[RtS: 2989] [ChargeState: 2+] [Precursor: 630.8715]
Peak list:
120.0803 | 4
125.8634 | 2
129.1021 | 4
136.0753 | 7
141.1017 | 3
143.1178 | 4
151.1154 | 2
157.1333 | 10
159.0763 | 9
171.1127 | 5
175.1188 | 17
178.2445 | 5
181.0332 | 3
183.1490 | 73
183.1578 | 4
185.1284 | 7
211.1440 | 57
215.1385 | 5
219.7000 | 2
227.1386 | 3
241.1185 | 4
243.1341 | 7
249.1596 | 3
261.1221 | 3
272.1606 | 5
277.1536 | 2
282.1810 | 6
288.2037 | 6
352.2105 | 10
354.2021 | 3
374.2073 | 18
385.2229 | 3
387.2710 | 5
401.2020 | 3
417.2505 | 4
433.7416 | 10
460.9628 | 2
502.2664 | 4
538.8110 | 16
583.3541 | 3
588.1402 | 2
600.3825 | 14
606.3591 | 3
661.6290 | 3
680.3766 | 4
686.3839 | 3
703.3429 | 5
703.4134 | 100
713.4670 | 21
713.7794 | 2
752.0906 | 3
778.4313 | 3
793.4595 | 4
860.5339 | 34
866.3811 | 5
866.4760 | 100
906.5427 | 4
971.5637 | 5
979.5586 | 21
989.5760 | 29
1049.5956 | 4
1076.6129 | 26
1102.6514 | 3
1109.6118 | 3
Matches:
1. TGLEFINVVIR (prob. 0.99)
Theoretical neutral mass: 1259.7238 Da
Precursor mass error: +3.7 ppm
Intensity explained: 21%
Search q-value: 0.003
Measured neutral mass: 1259.728 Da
Order not shown by the fragments: T1-G2, N7-V8
Fragment assignments: 120.0803 imm F, 159.0763 b_2, 175.1188 y_1, 272.1606 b_3, 288.2037 y_2, 387.2710 y_3, 401.2020 b_4, 583.3541 y_5-NH3, 600.3825 y_5, 713.4670 y_6, 860.5339 y_7, 971.5637 y_8-H2O, 989.5760 y_8, 1102.6514 y_9

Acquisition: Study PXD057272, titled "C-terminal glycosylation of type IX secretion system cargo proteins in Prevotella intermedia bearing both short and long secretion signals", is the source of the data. Species sampled: Prevotella intermedia ATCC 25611 = DSM 20706. Experimental condition: strain: ATCC 25611; medium: brain-heart infusion and tryptic soy broth with hemin, vitamin K and cysteine; time: 24 h growth. For digestion, trypsin was used. Instrument used: Orbitrap Fusion Lumos.